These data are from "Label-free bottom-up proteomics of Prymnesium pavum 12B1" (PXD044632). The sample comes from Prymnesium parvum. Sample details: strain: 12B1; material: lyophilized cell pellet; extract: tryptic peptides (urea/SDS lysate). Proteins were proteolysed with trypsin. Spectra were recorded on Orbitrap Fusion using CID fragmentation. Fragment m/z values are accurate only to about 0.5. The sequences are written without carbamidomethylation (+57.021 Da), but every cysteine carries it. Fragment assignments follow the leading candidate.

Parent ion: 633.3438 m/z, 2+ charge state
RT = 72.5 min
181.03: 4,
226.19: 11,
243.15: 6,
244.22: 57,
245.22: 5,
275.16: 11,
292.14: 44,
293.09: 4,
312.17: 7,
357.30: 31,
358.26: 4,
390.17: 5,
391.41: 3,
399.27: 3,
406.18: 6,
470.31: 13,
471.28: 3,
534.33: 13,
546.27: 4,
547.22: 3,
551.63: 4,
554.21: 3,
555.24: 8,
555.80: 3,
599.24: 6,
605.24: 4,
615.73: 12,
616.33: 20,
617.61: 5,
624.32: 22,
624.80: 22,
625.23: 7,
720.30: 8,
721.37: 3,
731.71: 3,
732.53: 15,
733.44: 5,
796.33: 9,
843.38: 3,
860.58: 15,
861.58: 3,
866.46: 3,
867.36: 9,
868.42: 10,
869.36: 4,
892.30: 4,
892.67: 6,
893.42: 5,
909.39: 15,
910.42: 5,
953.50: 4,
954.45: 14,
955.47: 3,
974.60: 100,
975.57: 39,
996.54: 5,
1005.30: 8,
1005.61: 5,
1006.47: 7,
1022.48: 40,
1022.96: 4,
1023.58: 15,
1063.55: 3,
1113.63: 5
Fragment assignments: {"y2-H2O": 226.19, "y2": 244.22, "b2-NH3": 275.16, "b2": 292.14, "y3": 357.30, "y3 isotope": 358.26, "b3": 406.18, "y4": 470.31, "y4 isotope": 471.28, "b4": 534.33, "b5-NH3": 616.33, "parent-H2O++": 624.32, "y6": 732.53, "y6 isotope": 733.44, "b6": 796.33, "y7": 860.58, "y7 isotope": 861.58, "b7": 909.39, "b7 isotope": 910.42, "y8": 974.60, "y8 isotope": 975.57, "b8-NH3": 1005.61, "b8": 1022.48}
Proposed peptide: YQNQVYLLPK (99%)
Mods: none
Backbone bonds with an ion: 6 of 9
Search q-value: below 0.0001
From protein: Adenosylhomocysteinase (AB1Y20_002064, A0AB34J6W0)
Residues: 829-838
Protein's organism: Prymnesium parvum
Residues the ladder does not order: Y1-Q2, V5-Y6, P9-K10